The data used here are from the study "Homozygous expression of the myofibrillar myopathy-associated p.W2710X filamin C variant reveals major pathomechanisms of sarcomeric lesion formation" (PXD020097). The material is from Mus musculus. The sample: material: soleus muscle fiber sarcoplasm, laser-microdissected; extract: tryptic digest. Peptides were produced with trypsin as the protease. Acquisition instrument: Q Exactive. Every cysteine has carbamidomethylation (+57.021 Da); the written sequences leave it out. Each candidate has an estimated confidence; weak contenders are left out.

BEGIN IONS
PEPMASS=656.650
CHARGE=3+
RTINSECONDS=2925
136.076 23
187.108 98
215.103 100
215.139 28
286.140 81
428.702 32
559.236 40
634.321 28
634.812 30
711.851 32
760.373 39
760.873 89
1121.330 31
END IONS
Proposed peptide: DVAYPPGPPSN(+0.98)AHVTDTTK (0.70)
Neutral mass: 1966.928 Da
Assigned peaks: 136.076 [imm Y]; 187.108 [a2+]; 215.103 [b2+]; 286.140 [b3+]; 634.812 [y12++]; 711.851 [y14++]; 760.373 [y15++]